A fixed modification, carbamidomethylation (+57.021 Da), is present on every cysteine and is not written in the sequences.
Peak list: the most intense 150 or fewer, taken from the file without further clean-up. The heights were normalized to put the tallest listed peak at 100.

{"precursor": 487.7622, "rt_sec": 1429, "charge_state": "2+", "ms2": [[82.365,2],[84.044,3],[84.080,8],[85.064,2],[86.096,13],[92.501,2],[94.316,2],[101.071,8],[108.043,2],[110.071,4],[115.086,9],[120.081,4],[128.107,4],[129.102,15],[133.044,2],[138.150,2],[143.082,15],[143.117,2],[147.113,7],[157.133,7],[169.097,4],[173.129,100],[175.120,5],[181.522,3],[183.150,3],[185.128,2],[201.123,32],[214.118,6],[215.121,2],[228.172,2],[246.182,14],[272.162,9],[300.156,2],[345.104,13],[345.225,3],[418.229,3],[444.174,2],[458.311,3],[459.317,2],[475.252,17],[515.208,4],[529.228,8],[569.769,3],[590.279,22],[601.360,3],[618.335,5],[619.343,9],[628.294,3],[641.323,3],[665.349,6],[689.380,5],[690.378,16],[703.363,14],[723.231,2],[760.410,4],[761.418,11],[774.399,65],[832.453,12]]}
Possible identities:
#1 TVAIDGGDVK (confidence 99%)
Modifications: none; Elemental formula: C41H71N11O16; Bond coverage: 7 of 9; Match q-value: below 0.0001; Protein: FACT complex subunit (FACT140, A0A125YHC4); Residues: 66-75; Observed mass: 973.510 Da; Residues whose order the peaks leave open: T1-V2, G7-D8
Peak annotations:
* 84.080 = K-NH3 immonium
* 86.096 = L/I immonium
* 129.102 = y1-H2O
* 147.113 = y1
* 157.133 = int. AI-CO
* 173.129 = a2
* 185.128 = int. AI
* 201.123 = b2
* 228.172 = y2-H2O
* 246.182 = y2
* 272.162 = b3
* 300.156 = int. AID
* 345.104 = int. DGGD
* 418.229 = y4
* 475.252 = y5
* 590.279 = y6
* 703.363 = y7
* 774.399 = y8

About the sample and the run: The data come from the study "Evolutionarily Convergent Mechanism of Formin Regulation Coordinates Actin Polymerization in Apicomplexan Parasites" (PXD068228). Species sampled: Toxoplasma gondii ME49. Experimental condition: strain: ME49; extract: in-gel tryptic digest. The digest was prepared with trypsin. Spectra were acquired on Orbitrap Eclipse.